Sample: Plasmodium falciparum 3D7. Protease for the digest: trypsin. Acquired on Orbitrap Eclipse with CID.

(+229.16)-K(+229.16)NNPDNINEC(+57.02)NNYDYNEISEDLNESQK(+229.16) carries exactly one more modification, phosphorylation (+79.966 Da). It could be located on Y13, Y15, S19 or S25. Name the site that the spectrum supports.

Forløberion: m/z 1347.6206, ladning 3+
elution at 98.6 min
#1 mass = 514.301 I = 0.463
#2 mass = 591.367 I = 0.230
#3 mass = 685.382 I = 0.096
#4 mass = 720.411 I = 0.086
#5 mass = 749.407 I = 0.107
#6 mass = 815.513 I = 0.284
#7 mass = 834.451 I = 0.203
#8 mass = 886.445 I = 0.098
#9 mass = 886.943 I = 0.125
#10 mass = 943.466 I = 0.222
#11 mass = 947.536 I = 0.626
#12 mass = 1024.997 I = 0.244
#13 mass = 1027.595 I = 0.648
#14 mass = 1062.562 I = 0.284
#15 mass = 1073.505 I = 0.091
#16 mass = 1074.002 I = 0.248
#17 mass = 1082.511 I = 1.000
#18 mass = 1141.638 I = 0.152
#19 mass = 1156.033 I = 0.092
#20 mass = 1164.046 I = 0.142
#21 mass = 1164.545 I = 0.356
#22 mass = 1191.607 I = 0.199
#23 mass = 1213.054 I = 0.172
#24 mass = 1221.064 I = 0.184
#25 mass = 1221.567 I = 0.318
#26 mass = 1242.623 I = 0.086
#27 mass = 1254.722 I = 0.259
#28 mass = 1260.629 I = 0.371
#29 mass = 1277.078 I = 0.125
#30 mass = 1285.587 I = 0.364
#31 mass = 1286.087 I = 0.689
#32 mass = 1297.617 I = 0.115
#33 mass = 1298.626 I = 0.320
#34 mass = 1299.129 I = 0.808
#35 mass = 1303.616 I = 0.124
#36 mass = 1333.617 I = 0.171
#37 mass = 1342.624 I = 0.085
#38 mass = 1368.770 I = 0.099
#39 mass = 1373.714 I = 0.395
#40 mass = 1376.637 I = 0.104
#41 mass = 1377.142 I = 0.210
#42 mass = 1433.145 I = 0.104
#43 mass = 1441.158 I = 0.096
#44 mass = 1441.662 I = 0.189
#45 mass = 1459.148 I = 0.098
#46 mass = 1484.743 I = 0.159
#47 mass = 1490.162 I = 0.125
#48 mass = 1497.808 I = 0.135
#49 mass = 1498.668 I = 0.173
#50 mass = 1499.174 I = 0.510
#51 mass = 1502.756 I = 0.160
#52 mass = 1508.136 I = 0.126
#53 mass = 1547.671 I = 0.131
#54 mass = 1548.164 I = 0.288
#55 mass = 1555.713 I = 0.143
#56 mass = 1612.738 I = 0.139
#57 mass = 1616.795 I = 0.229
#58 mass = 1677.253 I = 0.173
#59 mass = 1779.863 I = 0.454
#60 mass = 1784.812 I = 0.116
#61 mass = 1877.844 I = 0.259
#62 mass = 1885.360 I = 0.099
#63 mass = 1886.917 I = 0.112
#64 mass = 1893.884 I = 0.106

What is seen for b15++ at 1164.046, b16++ at 1221.064 and b17++ at 1285.587 fits S19 and does not fit Y15. When tested against b14++ at 1082.511, b17++ at 1285.587 and y13 at 1877.844, the placement at S19 holds and the placement at Y13 does not. Evidence: y3 at 591.367, y6 at 947.536 and y7 at 1062.562. Fits S19. Does not fit S25. The site is S19: (+229.16)-K(+229.16)NNPDNINEC(+57.02)NNYDYNEIS(+79.97)EDLNESQK(+229.16).

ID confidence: firm
Annotation: 591.367: y3, 720.411: y4, 834.451: y5, 947.536: y6, 1062.562: y7, 1191.607: y8, 1877.844: y13, 815.513: b3, 1027.595: b5, 514.301: b5++, 1141.638: b6, 1254.722: b7, 1368.770: b8, 1497.808: b9, 749.407: b9++, 886.445: b11++, 943.466: b12++, 1024.997: b13++, 1082.511: b14++, 1164.046: b15++, 1221.064: b16++, 1285.587: b17++, 1490.162: b20++, 1547.671: b21++, 1260.629: y9-H3PO4, 1373.714: y10-H3PO4, 1502.756: y11-H3PO4, 1616.795: y12-H3PO4, 1779.863: y13-H3PO4, 1073.505: b14-H2O++, 1074.002: b14-NH3++, 1277.078: b17-NH3++, 1333.617: b18-NH3++, 1376.637: b19-H3PO4++, 1441.158: b20-H3PO4++, 1498.668: b21-H3PO4++, 886.943: b11++ 13C, 1164.545: b15++ 13C, 1221.567: b16++ 13C, 1286.087: b17++ 13C, 1377.142: b19-H3PO4++ 13C, 1441.662: b20-H3PO4++ 13C, 1499.174: b21-H3PO4++ 13C, 1548.164: b21++ 13C